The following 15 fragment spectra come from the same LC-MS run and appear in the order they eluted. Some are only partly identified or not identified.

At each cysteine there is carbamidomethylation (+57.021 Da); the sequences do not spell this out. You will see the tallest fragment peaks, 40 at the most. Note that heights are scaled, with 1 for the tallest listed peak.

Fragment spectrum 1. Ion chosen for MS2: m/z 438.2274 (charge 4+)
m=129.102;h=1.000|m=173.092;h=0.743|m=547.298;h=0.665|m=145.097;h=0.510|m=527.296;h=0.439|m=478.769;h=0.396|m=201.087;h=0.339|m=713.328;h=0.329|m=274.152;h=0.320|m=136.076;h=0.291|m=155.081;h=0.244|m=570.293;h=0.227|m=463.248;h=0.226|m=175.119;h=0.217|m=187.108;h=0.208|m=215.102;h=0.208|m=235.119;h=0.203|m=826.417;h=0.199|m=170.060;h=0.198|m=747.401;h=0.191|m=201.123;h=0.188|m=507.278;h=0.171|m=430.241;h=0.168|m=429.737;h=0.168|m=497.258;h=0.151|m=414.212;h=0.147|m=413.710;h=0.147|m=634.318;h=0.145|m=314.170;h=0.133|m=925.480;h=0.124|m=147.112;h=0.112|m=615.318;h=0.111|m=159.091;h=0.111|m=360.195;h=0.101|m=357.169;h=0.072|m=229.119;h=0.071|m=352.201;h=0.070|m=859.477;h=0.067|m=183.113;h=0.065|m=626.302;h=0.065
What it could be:
1) AEVEEHPPPSKPFQR picked at isotope +2: 90%
Labelled peaks: {"173.092": "a2", "175.119": "y1", "201.087": "b2", "274.152": "y4++", "430.241": "y7++", "478.769": "y8++", "527.296": "y9++", "547.298": "y4", "859.477": "y7"}

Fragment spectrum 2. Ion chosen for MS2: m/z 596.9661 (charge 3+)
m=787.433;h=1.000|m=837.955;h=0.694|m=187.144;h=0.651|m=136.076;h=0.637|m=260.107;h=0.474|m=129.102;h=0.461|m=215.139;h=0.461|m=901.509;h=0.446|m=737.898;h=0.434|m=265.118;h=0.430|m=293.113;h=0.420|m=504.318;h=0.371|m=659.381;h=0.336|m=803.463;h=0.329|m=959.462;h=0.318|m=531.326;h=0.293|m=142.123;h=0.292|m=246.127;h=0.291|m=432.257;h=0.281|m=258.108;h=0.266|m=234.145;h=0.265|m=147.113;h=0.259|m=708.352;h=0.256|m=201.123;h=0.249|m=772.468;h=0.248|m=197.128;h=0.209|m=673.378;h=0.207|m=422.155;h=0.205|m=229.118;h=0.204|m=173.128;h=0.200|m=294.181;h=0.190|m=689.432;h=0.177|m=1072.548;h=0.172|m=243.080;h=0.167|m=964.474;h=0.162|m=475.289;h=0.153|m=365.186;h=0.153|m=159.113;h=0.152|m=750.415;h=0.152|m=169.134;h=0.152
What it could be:
1) VCITGGQLTDQHLMSK picked at isotope +1: 90%
Labelled peaks: {"129.102": "y1-H2O", "147.113": "y1", "234.145": "y2", "260.107": "b2", "365.186": "y3", "708.352": "y13++", "959.462": "y8", "1072.548": "y9"}

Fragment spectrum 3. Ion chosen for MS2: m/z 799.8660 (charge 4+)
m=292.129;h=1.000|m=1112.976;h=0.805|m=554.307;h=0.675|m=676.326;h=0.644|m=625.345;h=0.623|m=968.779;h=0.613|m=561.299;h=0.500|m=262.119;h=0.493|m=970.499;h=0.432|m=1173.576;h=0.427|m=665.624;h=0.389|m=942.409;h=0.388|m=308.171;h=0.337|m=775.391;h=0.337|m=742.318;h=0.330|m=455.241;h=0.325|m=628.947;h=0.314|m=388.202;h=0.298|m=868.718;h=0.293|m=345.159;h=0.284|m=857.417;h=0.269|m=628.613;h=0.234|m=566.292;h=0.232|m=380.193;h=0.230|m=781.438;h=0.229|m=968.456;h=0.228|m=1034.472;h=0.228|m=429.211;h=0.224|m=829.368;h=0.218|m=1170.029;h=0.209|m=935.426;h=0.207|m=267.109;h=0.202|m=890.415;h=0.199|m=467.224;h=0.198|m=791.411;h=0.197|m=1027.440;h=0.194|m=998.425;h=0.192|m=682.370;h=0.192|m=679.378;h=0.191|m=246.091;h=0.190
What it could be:
1) YQVSIHEIPDEPEHDIEEGSDVDEREK picked at isotope +2: 90%
Labelled peaks: {"267.109": "int. HE", "292.129": "b2", "380.193": "int. IHE", "388.202": "y6++", "429.211": "b7++", "467.224": "int. SIHE", "561.299": "y4", "628.613": "y16+++", "628.947": "y16+++ isotope", "676.326": "y5", "742.318": "y19+++", "775.391": "y6", "829.368": "y14++", "857.417": "b7", "868.718": "y22+++", "890.415": "y7", "935.426": "y24+++", "942.409": "y16++", "968.456": "y25+++", "970.499": "b8", "998.425": "y17-NH3++", "1034.472": "y9", "1112.976": "y19++"}

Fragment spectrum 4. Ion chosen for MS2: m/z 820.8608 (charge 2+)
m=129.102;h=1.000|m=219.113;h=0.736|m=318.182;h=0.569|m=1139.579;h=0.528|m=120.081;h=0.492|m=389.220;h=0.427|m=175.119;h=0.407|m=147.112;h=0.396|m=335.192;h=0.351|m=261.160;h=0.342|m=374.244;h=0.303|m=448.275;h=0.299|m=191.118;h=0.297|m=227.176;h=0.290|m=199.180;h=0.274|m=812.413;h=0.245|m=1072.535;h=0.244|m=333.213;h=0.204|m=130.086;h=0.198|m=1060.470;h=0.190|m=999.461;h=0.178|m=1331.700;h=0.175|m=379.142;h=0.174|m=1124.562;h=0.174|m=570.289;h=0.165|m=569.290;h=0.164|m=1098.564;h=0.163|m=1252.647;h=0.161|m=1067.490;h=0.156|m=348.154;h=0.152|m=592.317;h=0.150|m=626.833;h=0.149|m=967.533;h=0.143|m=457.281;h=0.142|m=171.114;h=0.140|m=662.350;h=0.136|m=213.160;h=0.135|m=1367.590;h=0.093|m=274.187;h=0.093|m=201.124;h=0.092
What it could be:
1) ICDNAYQNMLQDR: 50%
2) something else: 50%
Labelled peaks: {"175.119": "y1", "1067.490": "y8", "1367.590": "y11"}

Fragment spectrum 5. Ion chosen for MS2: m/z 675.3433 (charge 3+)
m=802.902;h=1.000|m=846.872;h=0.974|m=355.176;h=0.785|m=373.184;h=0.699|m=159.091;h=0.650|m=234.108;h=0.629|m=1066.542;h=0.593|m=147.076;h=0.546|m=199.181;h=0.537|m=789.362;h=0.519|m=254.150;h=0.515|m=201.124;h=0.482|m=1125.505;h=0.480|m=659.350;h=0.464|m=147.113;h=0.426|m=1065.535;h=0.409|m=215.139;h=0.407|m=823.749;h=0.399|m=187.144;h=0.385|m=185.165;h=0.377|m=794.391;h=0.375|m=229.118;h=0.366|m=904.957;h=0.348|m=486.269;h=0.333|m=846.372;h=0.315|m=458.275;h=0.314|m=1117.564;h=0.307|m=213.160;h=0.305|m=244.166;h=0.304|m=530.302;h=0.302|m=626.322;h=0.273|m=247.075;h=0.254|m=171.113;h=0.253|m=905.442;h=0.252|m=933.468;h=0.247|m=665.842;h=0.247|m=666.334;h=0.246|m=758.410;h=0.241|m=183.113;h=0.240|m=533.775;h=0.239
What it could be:
1) LTGFPFDKGSSQVEAVNAR picked at isotope +1: 90%
Labelled peaks: {"187.144": "a2", "215.139": "b2", "244.166": "a3", "254.150": "b3-H2O", "530.302": "y5", "659.350": "y6", "758.410": "y7", "794.391": "y15-NH3++", "802.902": "y15++", "904.957": "y17++", "1117.564": "y11"}

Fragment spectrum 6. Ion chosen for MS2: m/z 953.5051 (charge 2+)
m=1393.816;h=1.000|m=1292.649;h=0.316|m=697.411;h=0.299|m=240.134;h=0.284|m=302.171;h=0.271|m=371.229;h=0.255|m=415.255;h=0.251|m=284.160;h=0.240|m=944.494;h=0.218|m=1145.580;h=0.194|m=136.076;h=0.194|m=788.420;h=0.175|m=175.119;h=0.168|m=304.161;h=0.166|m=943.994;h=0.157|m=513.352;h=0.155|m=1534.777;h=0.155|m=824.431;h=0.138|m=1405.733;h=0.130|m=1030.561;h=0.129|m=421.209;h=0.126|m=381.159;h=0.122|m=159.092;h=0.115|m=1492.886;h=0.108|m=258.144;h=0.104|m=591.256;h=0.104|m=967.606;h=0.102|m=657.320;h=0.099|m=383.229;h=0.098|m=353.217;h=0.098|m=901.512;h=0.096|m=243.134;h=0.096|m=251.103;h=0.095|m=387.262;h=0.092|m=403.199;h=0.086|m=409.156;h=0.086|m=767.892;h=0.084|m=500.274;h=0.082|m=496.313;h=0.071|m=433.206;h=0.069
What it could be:
1) EKIEIFDELNKLEER picked at isotope +1: 99%
Labelled peaks: {"175.119": "y1", "240.134": "b2-H2O", "243.134": "int. IE", "258.144": "b2", "304.161": "y2", "353.217": "b3-H2O", "371.229": "b3", "433.206": "y3", "500.274": "b4", "767.892": "y12++", "788.420": "y6", "824.431": "y13++", "901.512": "y7", "943.994": "parent-H2O++", "944.494": "parent-NH3++", "1030.561": "y8", "1145.580": "y9", "1292.649": "y10", "1405.733": "y11", "1534.777": "y12"}

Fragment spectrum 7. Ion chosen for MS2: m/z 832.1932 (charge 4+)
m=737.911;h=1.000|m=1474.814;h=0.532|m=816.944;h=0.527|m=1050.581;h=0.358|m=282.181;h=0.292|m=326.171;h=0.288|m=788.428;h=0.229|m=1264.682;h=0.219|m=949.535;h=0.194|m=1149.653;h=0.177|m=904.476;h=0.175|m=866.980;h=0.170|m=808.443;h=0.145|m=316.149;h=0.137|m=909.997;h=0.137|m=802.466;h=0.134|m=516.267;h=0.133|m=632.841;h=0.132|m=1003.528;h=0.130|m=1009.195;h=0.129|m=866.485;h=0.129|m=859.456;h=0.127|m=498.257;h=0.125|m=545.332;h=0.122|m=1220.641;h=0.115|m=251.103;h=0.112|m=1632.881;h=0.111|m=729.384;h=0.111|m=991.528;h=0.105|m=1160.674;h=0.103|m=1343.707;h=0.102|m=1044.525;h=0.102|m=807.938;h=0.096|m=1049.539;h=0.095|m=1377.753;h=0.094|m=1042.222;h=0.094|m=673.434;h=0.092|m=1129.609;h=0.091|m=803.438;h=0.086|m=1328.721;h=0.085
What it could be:
1) VTVTDVSAIKDVDYSVGTPLDVTFEKGELVK picked at isotope +1: 99%
Labelled peaks: {"251.103": "int. YS", "282.181": "b3-H2O", "316.149": "int. VTD", "326.171": "int. PLD", "498.257": "b5-H2O", "516.267": "b5", "545.332": "y5", "632.841": "y11++", "737.911": "y13++", "788.428": "y14++", "802.466": "y7", "807.938": "y15-H2O++", "808.443": "y15-H2O++ isotope", "816.944": "y15++", "866.485": "y16++", "866.980": "y16++ isotope", "909.997": "y17++", "949.535": "y8", "991.528": "y18++", "1009.195": "y28+++", "1042.222": "y29+++", "1050.581": "y9", "1129.609": "b11", "1149.653": "y10", "1264.682": "y11", "1343.707": "b13", "1377.753": "y12", "1474.814": "y13", "1632.881": "y15"}

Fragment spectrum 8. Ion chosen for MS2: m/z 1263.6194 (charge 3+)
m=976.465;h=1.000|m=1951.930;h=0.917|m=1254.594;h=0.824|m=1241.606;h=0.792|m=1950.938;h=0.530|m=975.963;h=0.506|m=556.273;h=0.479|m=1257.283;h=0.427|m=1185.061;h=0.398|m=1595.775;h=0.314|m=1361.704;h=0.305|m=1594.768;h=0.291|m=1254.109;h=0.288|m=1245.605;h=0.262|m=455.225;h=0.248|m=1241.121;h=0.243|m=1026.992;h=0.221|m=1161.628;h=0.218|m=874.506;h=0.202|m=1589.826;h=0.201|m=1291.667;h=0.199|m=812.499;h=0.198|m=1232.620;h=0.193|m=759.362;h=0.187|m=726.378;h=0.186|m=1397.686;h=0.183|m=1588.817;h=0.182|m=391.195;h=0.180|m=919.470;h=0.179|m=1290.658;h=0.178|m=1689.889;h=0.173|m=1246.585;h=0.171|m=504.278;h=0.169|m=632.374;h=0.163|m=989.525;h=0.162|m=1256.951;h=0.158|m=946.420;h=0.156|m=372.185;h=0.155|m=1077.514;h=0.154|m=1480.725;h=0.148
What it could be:
1) LN(deam)GSYESLKGGQTGEALEDFTGGLAESFDLNKNVPK picked at isotope +2: 50%
2) LNGSYESLKGGQTGEALEDFTGGLAESFDLNKNVPK picked at isotope +3: 5%
3) something else: 45%
The extra dalton could be deamidation or an isotope peak.
Labelled peaks for the first candidate: {"812.499": "y7", "975.963": "b19++", "976.465": "b9-NH3", "1161.628": "y10", "1256.951": "parent-H2O+++", "1257.283": "parent-NH3+++", "1290.658": "y11", "1291.667": "y11 isotope", "1361.704": "y12", "1397.686": "y27++", "1588.817": "y15", "1589.826": "y15 isotope", "1689.889": "y16"}

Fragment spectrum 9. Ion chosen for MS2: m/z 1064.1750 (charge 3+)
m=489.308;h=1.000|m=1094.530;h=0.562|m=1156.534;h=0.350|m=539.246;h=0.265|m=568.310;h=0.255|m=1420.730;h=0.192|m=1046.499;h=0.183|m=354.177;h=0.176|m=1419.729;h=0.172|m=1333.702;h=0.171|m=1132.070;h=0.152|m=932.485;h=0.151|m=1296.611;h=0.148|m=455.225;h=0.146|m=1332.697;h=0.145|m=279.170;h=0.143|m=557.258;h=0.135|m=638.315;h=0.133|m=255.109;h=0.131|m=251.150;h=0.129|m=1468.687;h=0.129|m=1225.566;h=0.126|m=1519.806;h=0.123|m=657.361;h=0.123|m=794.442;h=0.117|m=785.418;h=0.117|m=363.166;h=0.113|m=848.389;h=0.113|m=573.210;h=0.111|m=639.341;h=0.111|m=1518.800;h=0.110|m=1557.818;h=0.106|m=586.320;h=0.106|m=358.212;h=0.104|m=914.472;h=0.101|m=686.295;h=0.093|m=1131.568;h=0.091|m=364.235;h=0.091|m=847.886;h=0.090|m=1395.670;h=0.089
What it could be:
1) IPSNMINQEEPPSQEVVAMPCTLTAFER picked at isotope +2: 60%
2) something else: 40%
Labelled peaks: {"539.246": "y9-NH3++", "638.315": "int. PPSQEV", "1094.530": "y9", "1156.534": "b10", "1225.566": "y10", "1296.611": "y11", "1395.670": "y12"}

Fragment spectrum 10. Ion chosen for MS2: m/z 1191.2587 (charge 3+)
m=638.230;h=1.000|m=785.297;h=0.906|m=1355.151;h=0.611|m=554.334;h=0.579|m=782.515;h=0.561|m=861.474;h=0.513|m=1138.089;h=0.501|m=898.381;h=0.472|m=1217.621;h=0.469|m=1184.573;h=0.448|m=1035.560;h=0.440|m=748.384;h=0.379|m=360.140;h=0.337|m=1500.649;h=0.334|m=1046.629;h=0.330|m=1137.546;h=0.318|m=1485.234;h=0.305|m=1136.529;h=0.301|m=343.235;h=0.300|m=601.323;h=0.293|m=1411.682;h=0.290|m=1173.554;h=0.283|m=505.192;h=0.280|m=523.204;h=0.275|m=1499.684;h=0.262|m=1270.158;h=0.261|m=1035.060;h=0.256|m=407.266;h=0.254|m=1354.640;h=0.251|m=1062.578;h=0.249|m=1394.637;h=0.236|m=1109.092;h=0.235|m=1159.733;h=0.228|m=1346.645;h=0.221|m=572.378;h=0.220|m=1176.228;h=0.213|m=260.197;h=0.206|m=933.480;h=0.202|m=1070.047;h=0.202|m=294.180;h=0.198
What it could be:
1) TKIEEFICDGCFPLTMGGDHTITYPILQAIK picked at isotope +3: 90%
Labelled peaks: {"260.197": "y2", "343.235": "b3", "572.378": "y5", "601.323": "b5", "748.384": "b6", "782.515": "y7", "861.474": "b7", "1035.060": "y19++", "1035.560": "y19++ isotope", "1046.629": "y9", "1136.529": "b9", "1184.573": "parent-NH3+++", "1354.640": "y24++", "1355.151": "y24++ isotope", "1500.649": "b12"}

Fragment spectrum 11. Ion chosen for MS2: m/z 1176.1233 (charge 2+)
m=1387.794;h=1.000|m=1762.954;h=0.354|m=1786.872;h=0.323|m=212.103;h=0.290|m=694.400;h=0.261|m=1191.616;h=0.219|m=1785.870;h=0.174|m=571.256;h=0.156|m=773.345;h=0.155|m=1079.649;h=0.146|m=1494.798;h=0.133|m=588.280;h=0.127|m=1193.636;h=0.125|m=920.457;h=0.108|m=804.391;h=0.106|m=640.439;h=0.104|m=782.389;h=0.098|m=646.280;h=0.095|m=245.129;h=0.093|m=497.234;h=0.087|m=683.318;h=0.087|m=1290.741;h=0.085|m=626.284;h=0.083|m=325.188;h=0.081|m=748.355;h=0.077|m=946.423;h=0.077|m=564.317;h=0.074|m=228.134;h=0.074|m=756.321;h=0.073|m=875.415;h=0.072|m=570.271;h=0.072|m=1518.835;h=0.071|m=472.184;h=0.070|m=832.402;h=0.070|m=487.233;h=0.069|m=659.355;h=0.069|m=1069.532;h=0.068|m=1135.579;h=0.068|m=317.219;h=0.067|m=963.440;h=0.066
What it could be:
1) AVANMTPFMPPNPDINPLLGLK picked at isotope +1: 90%
Labelled peaks: {"212.103": "int. PN", "228.134": "int. IN", "245.129": "int. PF", "317.219": "y3", "325.188": "int. INP", "487.233": "b5", "570.271": "b6-H2O", "571.256": "b6-NH3", "588.280": "b6", "640.439": "y6", "694.400": "y13++", "832.402": "b8", "946.423": "b9-NH3", "963.440": "b9", "1079.649": "y10", "1290.741": "y12", "1387.794": "y13", "1518.835": "y14", "1762.954": "y16"}

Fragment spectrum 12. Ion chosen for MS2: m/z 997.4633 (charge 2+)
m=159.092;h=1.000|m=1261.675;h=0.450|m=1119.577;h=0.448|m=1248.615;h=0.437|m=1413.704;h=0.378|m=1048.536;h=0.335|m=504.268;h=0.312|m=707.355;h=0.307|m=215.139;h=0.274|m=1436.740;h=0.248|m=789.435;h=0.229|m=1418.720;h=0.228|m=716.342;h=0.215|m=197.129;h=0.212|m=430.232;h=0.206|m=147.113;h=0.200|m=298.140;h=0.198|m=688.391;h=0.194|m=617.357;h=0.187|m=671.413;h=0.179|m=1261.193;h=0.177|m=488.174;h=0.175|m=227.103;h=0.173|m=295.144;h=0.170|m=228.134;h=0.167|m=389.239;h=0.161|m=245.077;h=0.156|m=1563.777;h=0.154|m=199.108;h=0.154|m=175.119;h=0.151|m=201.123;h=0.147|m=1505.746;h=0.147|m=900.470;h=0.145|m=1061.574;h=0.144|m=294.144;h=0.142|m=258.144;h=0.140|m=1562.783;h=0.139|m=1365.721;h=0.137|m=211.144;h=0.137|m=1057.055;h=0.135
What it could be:
1) DEWGSGLEAMQTALDLEK picked at isotope +1: 99%
Labelled peaks: {"147.113": "y1", "159.092": "immonium W", "245.077": "b2", "258.144": "y2-H2O", "389.239": "y3", "488.174": "b4", "504.268": "y4", "617.357": "y5", "688.391": "y6", "789.435": "y7", "900.470": "y8-NH3", "1048.536": "y9", "1119.577": "y10", "1248.615": "y11", "1418.720": "y13", "1505.746": "y14", "1562.783": "y15", "1563.777": "y15 isotope"}

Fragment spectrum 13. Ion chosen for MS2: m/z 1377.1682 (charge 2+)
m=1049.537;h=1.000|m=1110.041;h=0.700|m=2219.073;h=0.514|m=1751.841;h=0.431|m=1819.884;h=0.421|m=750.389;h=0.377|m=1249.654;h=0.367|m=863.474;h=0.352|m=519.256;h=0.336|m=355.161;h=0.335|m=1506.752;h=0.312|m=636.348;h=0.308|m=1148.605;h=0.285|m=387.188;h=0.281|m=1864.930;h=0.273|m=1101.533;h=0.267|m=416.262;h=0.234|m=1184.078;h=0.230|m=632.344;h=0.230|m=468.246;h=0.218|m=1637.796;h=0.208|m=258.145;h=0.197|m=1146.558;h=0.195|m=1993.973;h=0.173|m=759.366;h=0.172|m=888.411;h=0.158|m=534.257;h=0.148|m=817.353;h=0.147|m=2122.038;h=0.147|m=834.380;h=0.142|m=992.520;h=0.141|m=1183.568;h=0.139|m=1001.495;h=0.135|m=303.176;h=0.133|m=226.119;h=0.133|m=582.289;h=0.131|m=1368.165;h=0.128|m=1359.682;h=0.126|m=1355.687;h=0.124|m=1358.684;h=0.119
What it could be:
1) SALDFPGAEINMEQTVGELNGYLQR picked at isotope +1: 99%
Labelled peaks: {"226.119": "int. PGA", "258.145": "int. TVG", "303.176": "y2", "355.161": "int. PGAE", "387.188": "b4", "416.262": "y3", "468.246": "int. PGAEI", "534.257": "b5", "582.289": "int. PGAEIN", "636.348": "y5", "750.389": "y6", "759.366": "b8", "863.474": "y7", "888.411": "b9", "992.520": "y8", "1001.495": "b10", "1049.537": "y9", "1101.533": "y20-NH3++", "1110.041": "y20++", "1148.605": "y10", "1183.568": "y21++", "1184.078": "y21++ isotope", "1249.654": "y11", "1368.165": "parent-NH3++", "1506.752": "y13", "1637.796": "y14", "1751.841": "y15", "1864.930": "y16", "1993.973": "y17", "2122.038": "y19", "2219.073": "y20"}

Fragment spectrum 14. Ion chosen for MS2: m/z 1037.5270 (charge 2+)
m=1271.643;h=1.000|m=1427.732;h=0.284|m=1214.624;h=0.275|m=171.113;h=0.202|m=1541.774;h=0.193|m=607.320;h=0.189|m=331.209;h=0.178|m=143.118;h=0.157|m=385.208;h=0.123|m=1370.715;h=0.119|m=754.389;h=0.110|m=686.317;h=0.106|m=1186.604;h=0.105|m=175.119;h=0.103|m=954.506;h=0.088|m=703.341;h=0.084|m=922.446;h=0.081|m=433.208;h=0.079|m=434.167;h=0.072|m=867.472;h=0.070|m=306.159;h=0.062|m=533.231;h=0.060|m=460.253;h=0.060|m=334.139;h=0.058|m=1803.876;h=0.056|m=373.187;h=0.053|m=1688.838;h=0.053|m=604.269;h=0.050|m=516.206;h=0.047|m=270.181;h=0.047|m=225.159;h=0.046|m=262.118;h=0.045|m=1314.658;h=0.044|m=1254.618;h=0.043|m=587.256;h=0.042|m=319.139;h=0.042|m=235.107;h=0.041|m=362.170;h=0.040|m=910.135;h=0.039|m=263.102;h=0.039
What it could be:
1) AVVDFNGVGPYSLFFEGVR picked at isotope +1: 99%
Labelled peaks: {"143.118": "a2", "171.113": "b2", "175.119": "y1", "235.107": "int. DF-CO", "262.118": "int. FN", "263.102": "int. DF", "270.181": "b3", "319.139": "int. FNG", "331.209": "y3", "334.139": "int. FEG", "362.170": "int. VDF", "385.208": "b4", "433.208": "int. FEGV", "434.167": "int. DFNG", "460.253": "y4", "607.320": "y5", "686.317": "b7-NH3", "703.341": "b7", "754.389": "y6", "867.472": "y7", "954.506": "y8", "1214.624": "y10", "1254.618": "y11-NH3", "1271.643": "y11", "1370.715": "y12", "1427.732": "y13", "1541.774": "y14", "1688.838": "y15", "1803.876": "y16"}

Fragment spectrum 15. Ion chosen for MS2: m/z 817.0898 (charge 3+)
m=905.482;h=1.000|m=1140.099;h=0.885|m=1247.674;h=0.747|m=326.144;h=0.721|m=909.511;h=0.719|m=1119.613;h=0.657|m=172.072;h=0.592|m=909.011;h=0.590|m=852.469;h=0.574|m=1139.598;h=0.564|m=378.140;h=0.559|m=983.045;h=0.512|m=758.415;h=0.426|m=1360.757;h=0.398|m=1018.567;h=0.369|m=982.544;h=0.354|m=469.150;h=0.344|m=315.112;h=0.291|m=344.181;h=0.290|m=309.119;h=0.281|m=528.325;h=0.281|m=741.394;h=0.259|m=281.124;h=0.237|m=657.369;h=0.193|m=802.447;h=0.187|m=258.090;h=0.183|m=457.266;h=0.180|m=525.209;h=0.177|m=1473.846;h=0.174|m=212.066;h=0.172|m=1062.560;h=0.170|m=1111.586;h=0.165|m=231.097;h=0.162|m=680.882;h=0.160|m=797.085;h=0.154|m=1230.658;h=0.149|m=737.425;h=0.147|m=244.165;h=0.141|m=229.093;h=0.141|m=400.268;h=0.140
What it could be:
1) (carb)-QGPCFLTELIQTIFTEQRPK: 85%
2) something else: 15%
Labelled peaks: {"172.072": "b1", "212.066": "b2-NH3", "229.093": "b2", "231.097": "int. TE", "244.165": "y2", "258.090": "int. PC", "309.119": "b3-NH3", "315.112": "int. GPC", "326.144": "b3", "344.181": "int. LTE", "400.268": "y3", "457.266": "int. LTEL", "469.150": "b4-NH3", "528.325": "y4", "657.369": "y5", "680.882": "y11++", "737.425": "y12++", "741.394": "y6-NH3", "758.415": "y6", "852.469": "y14++", "905.482": "y7", "909.011": "y15++", "909.511": "y15++ isotope", "982.544": "y16++", "983.045": "y16++ isotope", "1018.567": "y8", "1062.560": "y17++", "1119.613": "y9", "1139.598": "y19++", "1140.099": "y19++ isotope", "1247.674": "y10", "1360.757": "y11", "1473.846": "y12"}

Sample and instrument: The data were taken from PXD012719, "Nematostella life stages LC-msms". Species sampled: Nematostella vectensis. Digested with trypsin. Fragmentation: HCD; instrument: Q Exactive.